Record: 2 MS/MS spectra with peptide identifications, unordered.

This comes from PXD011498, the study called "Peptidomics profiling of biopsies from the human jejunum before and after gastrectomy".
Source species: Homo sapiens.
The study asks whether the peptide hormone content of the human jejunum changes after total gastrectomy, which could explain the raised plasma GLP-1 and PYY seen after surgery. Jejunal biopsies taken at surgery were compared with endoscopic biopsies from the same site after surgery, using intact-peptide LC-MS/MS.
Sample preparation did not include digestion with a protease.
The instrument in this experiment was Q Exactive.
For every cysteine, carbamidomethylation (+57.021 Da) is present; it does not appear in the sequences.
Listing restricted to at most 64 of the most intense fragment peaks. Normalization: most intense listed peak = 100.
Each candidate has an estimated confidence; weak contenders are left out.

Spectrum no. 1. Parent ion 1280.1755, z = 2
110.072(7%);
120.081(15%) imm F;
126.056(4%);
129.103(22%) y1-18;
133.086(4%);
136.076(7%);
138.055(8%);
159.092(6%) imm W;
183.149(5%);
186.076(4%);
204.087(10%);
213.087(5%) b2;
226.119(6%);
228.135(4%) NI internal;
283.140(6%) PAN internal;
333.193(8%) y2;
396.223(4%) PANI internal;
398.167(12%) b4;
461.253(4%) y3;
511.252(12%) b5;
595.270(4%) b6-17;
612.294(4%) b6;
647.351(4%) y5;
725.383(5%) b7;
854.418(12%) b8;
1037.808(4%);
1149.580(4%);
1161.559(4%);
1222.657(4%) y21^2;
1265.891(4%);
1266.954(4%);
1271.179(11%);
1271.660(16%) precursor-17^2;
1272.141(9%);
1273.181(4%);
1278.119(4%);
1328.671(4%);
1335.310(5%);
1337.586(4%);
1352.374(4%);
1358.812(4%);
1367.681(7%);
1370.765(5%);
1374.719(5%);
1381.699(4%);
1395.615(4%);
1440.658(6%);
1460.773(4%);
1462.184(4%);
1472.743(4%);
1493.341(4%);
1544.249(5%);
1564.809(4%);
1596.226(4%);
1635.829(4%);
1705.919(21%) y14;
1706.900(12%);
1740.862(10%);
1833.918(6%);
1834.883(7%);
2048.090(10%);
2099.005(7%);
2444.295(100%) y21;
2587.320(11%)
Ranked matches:
1) DPANITLEPMEIRTFLASVQWK, probability 0.90

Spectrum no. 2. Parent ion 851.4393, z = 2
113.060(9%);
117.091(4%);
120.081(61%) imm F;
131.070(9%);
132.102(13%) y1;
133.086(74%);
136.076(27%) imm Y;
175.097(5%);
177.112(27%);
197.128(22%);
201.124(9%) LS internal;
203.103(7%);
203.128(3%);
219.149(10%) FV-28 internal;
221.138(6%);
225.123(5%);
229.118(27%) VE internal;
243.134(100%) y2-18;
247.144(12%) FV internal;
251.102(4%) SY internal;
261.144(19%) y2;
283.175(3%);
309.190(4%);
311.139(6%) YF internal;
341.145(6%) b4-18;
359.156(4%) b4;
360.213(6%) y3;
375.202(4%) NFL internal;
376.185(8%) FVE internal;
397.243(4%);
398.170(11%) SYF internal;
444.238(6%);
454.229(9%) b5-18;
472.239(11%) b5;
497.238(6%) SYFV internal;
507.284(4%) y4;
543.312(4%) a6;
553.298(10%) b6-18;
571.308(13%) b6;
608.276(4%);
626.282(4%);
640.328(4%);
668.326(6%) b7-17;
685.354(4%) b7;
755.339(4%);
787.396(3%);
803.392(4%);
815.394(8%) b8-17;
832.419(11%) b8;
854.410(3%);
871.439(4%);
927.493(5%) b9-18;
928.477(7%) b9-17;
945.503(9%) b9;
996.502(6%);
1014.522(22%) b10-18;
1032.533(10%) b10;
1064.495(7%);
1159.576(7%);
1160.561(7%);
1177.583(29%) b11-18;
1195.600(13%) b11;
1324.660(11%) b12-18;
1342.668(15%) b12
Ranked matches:
1) AGTELVNFLSYFVEL, probability 0.99